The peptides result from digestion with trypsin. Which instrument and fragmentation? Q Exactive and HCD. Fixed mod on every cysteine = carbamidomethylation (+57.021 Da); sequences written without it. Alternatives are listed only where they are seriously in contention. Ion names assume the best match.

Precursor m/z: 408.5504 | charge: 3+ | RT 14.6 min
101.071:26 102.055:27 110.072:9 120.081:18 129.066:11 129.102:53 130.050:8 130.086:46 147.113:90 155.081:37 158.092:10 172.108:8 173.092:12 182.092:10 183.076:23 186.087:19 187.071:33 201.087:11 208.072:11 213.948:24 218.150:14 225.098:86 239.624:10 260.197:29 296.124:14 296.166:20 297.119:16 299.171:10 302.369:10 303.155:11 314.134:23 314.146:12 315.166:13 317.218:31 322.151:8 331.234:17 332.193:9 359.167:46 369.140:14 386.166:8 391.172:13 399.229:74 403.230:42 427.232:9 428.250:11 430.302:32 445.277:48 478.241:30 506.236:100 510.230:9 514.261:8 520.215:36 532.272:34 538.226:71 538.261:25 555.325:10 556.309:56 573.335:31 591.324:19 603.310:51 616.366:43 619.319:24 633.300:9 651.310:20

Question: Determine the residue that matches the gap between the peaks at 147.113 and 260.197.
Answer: The gap equals 113.084 and corresponds to leucine or isoleucine (L/I), which has a residue mass of 113.084.

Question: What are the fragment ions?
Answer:
- 101.071: immonium Q
- 102.055: immonium E
- 110.072: immonium H
- 129.102: y(1)-H2O
- 130.086: y(1)-NH3
- 147.113: y(1)
- 225.098: b(2)
- 260.197: y(2)
- 296.124: int(PSE-H2O)
- 299.171: int(NAL)
- 314.134: int(PSE)
- 314.146: int(QNA)
- 322.151: b(3)
- 331.234: y(3)
- 391.172: b(4)-H2O
- 399.229: y(7)-H2O++
- 427.232: int(LQNA)
- 428.250: y(4)-NH3
- 445.277: y(4)
- 510.230: a(5)
- 520.215: b(5)-H2O
- 538.226: b(5)
- 556.309: y(5)-NH3
- 573.335: y(5)
- 633.300: b(6)-H2O
- 651.310: b(6)

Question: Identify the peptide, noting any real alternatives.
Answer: SHPSELQNALK (confidence 99%)
Probable second peptide in the scan: QAGELGIK [z=2] - y(3) 317.218, b(4) 386.166, y(4) 430.302, y(6) 616.366